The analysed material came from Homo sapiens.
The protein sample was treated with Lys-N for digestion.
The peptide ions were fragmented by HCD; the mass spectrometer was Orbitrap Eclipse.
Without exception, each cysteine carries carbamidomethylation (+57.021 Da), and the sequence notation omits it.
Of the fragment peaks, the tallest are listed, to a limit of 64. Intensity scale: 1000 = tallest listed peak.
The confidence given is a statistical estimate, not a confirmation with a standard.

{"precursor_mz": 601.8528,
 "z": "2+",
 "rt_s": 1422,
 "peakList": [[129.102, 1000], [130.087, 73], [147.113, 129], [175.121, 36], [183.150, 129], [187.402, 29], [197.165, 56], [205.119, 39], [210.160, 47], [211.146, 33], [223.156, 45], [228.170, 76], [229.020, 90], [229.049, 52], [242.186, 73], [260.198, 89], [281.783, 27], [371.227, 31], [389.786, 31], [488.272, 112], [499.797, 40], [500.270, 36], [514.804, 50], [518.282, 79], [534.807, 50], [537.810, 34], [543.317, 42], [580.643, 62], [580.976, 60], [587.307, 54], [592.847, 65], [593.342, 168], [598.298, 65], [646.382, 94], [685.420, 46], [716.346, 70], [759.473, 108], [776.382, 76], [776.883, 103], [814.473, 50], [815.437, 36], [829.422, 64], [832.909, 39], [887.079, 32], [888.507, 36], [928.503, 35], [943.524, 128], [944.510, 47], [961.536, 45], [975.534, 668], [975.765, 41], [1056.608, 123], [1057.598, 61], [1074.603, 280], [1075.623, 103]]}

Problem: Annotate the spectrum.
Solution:
y1 +K	147.113
y2 +L	260.198
y4 +EE	518.282
y5 +K	646.382
y6 +L	759.473
y7 +E	888.507
y8 +S	975.534
y8++	488.272
y9 +V	1074.603
y9++	537.810
b2 +KV	228.170
b6	685.420
b7 +E	814.473
b8 +E	943.524
b9 +L	1056.608
y1-H2O	129.102
y1-NH3	130.087
y2-H2O	242.186
y3-H2O	371.227
y4-H2O	500.270
y9-NH3	1057.598
b2-H2O	210.160
b2-NH3	211.146
parent-H2O++	592.847
parent-NH3++	593.342

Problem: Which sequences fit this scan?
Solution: KVSELKEELK
Assignment confidence: 0.99

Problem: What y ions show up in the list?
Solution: y1, y2, y4, y5, y6, y7, y8 and y9.

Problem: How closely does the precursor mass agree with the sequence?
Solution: Theoretical m/z = 601.8532, thus error = -0.6 ppm.

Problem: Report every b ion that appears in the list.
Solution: b2, b6, b7, b8 and b9.